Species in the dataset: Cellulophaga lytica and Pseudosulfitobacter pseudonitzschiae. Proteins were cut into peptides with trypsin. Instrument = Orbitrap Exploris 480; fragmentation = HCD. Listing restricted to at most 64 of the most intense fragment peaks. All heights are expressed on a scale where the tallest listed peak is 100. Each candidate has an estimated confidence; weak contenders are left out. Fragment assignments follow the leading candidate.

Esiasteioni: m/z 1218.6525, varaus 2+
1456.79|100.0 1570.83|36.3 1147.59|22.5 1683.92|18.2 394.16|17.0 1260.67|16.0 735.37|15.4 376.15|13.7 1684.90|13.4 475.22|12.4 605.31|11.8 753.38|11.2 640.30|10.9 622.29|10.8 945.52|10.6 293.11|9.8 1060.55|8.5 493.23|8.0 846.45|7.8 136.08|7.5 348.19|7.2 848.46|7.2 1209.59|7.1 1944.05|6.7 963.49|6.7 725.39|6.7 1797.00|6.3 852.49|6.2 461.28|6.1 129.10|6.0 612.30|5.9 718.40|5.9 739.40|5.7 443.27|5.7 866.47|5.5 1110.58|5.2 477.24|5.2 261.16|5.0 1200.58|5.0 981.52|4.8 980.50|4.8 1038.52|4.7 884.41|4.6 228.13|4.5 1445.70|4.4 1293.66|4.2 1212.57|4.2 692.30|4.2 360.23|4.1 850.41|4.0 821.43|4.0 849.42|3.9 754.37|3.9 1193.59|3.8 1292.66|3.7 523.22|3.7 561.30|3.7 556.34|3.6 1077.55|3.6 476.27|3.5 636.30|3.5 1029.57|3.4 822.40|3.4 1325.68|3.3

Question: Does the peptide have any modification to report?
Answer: No modifications to list.

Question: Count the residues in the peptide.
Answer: 21 residues.

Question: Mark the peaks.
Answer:
1456.79,y13
1570.83,y14
1147.59,y10
1683.92,y15
394.16,b3
1260.67,y11
735.37,b6-18
376.15,b3-18
475.22,b4-18
605.31,y5
753.38,b6
640.30,b5
622.29,b5-18
945.52,y8
293.11,b2
1060.55,y9
493.23,b4
846.45,y7
136.08,imm. Y
348.19,int(TVF)
848.46,b7-18
1944.05,y17
963.49,b8-17
725.39,a6
1797.00,y16
461.28,int(TVFI)
129.10,y1-18
612.30,a5
718.40,y6
866.47,b7
477.24,int(ETVF)
261.16,int(FI)
980.50,b8
228.13,int(LN)
360.23,int(VFI)
1077.55,b9
476.27,y4

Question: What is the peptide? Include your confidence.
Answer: YETVFILNPVLSDVQIEETVK
How sure: very high